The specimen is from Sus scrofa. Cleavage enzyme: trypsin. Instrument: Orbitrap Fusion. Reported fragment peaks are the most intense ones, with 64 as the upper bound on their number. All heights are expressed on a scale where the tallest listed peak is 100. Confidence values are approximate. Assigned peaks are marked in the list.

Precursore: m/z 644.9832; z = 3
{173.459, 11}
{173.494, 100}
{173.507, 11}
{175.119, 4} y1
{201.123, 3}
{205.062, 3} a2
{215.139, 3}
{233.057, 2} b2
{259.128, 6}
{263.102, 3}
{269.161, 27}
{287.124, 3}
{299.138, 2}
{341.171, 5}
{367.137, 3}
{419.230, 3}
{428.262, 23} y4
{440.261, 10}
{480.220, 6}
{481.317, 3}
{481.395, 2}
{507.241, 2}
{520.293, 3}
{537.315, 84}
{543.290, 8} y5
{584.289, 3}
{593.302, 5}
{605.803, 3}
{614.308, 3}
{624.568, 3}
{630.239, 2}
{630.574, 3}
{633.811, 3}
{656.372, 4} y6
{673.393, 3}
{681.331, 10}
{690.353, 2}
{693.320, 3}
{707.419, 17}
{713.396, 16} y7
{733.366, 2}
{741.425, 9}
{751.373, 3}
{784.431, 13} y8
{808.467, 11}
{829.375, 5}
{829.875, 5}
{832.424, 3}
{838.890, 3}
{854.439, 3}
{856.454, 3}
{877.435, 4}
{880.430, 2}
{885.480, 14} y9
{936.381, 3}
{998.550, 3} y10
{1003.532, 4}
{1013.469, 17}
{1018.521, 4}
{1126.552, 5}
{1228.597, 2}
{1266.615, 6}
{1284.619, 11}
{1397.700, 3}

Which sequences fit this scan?
AC[Carboxymethyl]GDSTLTQITAGLDPVGR (prob. 99%)
Further peaks fit a co-eluting peptide: DNHLLGTFDLTGIPPAPR, charge 3, m/z 645.34; its peaks: 367.137: b3, 440.261: y4, 480.220: b4, 537.315: y5, 593.302: b5, 707.419: y7, 751.373: b7, 808.467: y8, 1013.469: b9, 1126.552: b10, 1284.619: b12, 1397.700: b13